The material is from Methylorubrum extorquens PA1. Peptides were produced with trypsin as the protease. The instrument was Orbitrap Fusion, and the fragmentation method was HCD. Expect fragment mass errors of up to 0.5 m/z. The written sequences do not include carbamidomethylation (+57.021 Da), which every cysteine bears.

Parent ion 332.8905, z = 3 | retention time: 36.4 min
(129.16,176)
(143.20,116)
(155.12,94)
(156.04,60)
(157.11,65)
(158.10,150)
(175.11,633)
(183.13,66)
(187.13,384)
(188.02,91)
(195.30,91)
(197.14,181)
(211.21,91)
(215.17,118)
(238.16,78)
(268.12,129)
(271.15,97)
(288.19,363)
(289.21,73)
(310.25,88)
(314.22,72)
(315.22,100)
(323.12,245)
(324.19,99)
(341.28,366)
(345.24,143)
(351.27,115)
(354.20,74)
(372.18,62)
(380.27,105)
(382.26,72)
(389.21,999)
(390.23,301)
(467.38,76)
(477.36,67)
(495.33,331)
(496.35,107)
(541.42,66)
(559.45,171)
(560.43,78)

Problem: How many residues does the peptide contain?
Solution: The peptide has 9 residues.

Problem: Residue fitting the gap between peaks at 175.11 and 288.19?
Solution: The two peaks differ by 113.08; this matches leucine or isoleucine (L/I), residue mass 113.08.

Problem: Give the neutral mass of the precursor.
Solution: Result 995.650 Da; calc: (m/z − 1.00728) × 3.

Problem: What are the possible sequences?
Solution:
* KVIPGITIR | very strong, 99%

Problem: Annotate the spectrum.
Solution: y1-H2O 157.11 | y1-NH3 158.10 | y1 175.11 | y3²⁺ 195.30 | y2-NH3 or y5-H2O²⁺ 271.15 | y2 288.19 | b3 341.28 | y3-NH3 372.18 | y3 389.21 | y3 iso1 390.23 | b5-H2O 477.36 | b5 495.33 | b5 iso1 496.35 | y5-H2O 541.42 | y5 559.45 | y5 iso1 560.43

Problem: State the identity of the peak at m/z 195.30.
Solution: At m/z 195.30: y3²⁺, corresponding to the last 3 residues (TIR), charge 2+.

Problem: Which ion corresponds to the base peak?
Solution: The peak at m/z 389.21 is the ion y3, which here means the last 3 residues (TIR), charge 1+.